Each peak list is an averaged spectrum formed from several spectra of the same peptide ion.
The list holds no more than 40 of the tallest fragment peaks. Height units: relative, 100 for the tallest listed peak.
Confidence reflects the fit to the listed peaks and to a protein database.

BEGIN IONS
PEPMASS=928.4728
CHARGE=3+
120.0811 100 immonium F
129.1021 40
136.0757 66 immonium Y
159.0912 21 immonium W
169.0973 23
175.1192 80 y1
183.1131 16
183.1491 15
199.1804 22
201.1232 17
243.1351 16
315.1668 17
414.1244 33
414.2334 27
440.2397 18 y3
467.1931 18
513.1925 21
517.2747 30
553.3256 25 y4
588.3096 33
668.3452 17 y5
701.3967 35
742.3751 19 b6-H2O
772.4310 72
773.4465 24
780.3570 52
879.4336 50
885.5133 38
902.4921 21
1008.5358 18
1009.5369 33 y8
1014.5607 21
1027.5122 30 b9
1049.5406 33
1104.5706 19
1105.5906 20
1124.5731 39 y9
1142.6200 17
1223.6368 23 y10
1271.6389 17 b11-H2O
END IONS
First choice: WPAEYLPGIFN[Deamidated]ASLVDEVLDIHQR, 90%
Modifications: deamidation on N11
Elemental formula: C129H191N31O38
Calculated mass: 2782.3966 Da
Order not shown by the fragments: W1-I9, F10-L14, E17-L19, H22-Q23

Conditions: Sample species: Escherichia coli. Method used for fragmentation: HCD.